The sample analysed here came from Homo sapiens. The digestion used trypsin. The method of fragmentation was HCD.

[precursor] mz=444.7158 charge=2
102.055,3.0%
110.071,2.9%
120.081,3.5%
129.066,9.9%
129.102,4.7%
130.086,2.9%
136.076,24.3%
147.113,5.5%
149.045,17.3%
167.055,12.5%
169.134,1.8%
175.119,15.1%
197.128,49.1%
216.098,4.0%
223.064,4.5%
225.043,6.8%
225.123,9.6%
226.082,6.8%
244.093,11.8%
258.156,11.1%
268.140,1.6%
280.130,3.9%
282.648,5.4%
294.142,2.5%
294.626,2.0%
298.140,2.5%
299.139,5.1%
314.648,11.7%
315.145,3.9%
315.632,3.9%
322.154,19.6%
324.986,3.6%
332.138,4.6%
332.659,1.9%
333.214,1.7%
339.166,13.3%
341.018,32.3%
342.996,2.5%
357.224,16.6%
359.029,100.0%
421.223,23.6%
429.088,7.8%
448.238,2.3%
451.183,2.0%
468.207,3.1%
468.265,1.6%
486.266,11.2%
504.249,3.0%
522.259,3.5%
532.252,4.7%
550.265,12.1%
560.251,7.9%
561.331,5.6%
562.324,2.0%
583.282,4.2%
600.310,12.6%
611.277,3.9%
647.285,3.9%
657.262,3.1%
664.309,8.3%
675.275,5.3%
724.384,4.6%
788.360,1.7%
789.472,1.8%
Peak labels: a2 = 197.128; y3 = 421.223; y2 = 322.154; y3-CH4SO = 357.224; y1 = 175.119; b3 = 339.166; y5-CH4SO = 600.310; y4 = 550.265; y4-CH4SO = 486.266; y2-CH4SO = 258.156; b2 = 225.123; y5 = 664.309; y4-H2O = 532.252; y5-NH3 = 647.285; b4 = 468.207; immonium E = 102.055; b4-NH3 = 451.183; y5^2+ = 332.659
Candidates, best first: {"[Gln->pyro-Glu]-QINEVM[Oxidation]R": 0.99}
PTMs: cyclisation to pyroglutamate on the N-terminus and oxidation on M6 | Calculated mass: 887.4171 Da | Mass error: -0.1 ppm | Bonds covered: 5 of 6 | Taxon: Homo sapiens | Neutral mass: 887.417 Da | Residues whose order the peaks leave open: Q1-I2